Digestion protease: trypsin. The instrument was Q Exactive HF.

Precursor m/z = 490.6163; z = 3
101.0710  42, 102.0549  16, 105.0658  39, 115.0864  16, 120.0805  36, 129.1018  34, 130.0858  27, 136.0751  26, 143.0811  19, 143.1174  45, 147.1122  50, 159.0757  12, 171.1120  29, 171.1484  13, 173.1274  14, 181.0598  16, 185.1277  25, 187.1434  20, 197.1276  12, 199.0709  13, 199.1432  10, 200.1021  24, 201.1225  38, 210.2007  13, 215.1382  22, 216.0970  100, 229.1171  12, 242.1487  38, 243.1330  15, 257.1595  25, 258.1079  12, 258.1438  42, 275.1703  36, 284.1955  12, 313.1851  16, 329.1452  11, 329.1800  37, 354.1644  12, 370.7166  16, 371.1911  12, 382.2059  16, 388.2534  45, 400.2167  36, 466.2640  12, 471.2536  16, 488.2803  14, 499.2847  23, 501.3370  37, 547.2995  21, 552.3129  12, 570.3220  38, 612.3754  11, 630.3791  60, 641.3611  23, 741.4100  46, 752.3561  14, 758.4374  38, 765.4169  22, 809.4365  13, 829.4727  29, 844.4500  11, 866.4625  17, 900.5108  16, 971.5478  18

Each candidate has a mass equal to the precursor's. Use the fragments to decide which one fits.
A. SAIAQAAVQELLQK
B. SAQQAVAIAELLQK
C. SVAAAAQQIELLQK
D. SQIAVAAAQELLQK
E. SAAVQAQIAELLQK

Best fit: D
The b and y ion matches total 8 for A, 6 for B, 9 for C, 15 for D and 7 for E.

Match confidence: 0.99
Identified fragments: 101.0710 = imm Q, 102.0549 = imm E, 115.0864 = int(AA-CO), 129.1018 = y1-H2O+, 130.0858 = y1-NH3+, 143.0811 = int(AA), 143.1174 = int(AV-CO), 147.1122 = y1+, 171.1120 = int(AV), 185.1277 = int(IA), 199.0709 = b2-NH3+, 200.1021 = int(AQ), 215.1382 = int(EL-CO), 216.0970 = b2+, 242.1487 = int(QI), 243.1330 = int(EL), 257.1595 = y2-H2O+, 258.1079 = int(QE), 258.1438 = y2-NH3+, 275.1703 = y2+, 284.1955 = int(IAV), 313.1851 = int(QIA), 329.1452 = int(AQE), 329.1800 = b3+, 370.7166 = y6-H2O++, 371.1911 = int(QEL), 382.2059 = b4-H2O+, 388.2534 = y3+, 400.2167 = b4+, 499.2847 = b5+, 501.3370 = y4+, 552.3129 = b6-H2O+, 570.3220 = b6+, 630.3791 = y5+, 641.3611 = b7+, 741.4100 = y6-NH3+, 758.4374 = y6+, 829.4727 = y7+, 900.5108 = y8+, 971.5478 = y9+